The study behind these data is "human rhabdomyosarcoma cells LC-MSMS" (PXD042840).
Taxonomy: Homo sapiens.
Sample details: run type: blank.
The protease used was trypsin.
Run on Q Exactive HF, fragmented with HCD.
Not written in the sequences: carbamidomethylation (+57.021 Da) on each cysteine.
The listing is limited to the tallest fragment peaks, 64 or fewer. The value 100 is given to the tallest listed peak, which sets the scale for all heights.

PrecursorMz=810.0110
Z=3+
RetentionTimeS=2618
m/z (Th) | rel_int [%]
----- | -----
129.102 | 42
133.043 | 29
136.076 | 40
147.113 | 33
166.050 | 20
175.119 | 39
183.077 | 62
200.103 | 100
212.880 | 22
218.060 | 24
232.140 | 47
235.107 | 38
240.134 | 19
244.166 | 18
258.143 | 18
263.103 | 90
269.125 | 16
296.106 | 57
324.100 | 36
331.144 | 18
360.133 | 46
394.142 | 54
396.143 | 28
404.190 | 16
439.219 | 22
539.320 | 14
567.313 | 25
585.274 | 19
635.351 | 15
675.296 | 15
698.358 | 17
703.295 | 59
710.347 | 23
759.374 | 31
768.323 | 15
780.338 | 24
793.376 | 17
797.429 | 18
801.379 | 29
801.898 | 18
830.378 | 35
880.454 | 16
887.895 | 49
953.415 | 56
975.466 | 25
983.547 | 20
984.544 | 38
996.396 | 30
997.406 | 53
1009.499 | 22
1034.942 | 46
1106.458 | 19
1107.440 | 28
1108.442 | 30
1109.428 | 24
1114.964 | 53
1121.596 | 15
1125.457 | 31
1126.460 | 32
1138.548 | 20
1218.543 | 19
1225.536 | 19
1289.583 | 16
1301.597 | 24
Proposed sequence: AQCYMDTEQYEEAVRDYEK (99%)
Mass error: +4.8 ppm; Matched intensity: 38%; Bonds covered: 12 of 18; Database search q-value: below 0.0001; Source protein: DnaJ homolog subfamily C member 7 (DNAJC7, Q99615); Organism: Homo sapiens; Order taken from the database: A1-Q2, T7-Q9, A13-V14, R15-D16, Y17-E18
Identified fragments:
y1-H2O	129.102
Imm-C(cam)	133.043
Imm-Y	136.076
y1	147.113
b2-NH3	183.077
b2	200.103
y2-H2O	258.143
b3	360.133
y3	439.219
y5	710.347
y13²⁺	830.378
y7	880.454
y14²⁺	887.895
y15²⁺	953.415
y8	1009.499
y16²⁺	1034.942
y17-NH3²⁺	1106.458
y17²⁺	1114.964
y9	1138.548
y10	1301.597